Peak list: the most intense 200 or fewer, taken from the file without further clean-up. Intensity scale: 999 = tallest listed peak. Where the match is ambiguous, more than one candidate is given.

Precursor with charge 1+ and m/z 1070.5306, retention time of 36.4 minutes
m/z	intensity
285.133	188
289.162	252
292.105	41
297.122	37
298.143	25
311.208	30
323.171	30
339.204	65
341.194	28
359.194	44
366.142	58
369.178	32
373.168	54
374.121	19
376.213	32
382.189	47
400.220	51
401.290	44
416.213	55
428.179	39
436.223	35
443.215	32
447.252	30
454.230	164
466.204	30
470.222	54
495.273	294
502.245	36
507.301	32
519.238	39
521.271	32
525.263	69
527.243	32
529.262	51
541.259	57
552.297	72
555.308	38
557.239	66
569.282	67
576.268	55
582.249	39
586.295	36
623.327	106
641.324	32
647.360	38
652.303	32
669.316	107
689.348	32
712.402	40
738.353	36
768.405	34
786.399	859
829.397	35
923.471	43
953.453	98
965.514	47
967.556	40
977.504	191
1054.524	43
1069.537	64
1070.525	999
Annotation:
285.133 → b2
339.204 → internal PLGA
382.189 → b3
454.230 → internal PLGAD
495.273 → b4
519.238 → y5
541.259 → internal PLGADS
552.297 → b5
576.268 → y6
623.327 → b6
689.348 → y7
738.353 → b7
768.405 → y8-18
786.399 → y8
923.471 → y9
953.453 → b9
1070.525 → parent
Peptide matches: {"FHPLGADSQV": "99%"}
Modified residues: none | Calculated monoisotopic mass: 1069.5193 Da | Mass error: +3.8 ppm | Explained intensity: 59% | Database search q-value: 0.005 | From protein: Solute carrier family 2, facilitated glucose transporter member 1 (Cadr_000013761, A0A5N4DD46) | Measured neutral mass: 1069.523 Da | Residues the ladder does not order: S8-Q9

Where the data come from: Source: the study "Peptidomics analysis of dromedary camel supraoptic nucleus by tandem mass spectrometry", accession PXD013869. Material from Camelus dromedarius was analysed. Sample conditions: run type: fraction series; material: supraoptic nucleus; setting: winter; extract: aqueous 2,5-dihydroxybenzoic acid extract, C18 HPLC fraction. Protease digestion: not performed. The instrument used was impact HD.